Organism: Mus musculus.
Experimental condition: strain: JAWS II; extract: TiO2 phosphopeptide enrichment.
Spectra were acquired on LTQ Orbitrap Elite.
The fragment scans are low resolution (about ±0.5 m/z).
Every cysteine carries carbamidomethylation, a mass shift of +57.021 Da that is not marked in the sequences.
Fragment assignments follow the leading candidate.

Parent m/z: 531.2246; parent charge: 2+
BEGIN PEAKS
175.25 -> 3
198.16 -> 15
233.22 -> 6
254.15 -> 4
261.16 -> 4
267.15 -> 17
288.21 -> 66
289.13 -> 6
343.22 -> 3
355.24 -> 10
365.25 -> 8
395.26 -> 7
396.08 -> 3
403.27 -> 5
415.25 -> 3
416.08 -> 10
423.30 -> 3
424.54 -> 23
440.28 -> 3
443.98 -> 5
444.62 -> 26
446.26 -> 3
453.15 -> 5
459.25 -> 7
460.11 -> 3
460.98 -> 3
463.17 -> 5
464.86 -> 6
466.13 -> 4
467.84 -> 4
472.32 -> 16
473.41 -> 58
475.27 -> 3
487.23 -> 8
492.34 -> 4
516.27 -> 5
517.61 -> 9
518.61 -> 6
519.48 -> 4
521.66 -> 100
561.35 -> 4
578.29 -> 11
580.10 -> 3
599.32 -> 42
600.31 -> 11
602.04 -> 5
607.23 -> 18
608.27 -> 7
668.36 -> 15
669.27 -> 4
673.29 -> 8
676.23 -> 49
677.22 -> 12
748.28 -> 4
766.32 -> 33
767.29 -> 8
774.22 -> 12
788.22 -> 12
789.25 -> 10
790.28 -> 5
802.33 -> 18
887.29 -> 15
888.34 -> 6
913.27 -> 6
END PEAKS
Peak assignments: {"175.25": "y1 +R", "288.21": "y2 +L", "607.23": "b5", "774.22": "b6 +S(+79.97)", "887.29": "b7 +L", "676.23": "b6-H3PO4", "608.27": "b5 M+1", "677.22": "b6-H3PO4 M+1", "888.34": "b7 M+1"}
Peptide candidates:
- DGDRYS(+79.97)LR (very strong)
Elemental formula: C40H65N14O18P | Theoretical neutral mass: 1060.4339 Da | Error: +0.7 ppm | Intensity explained: 23% | Protein: Obscurin (Obscn, A2AAJ9) | Protein's organism: Mus musculus | Order taken from the database: D1-Y5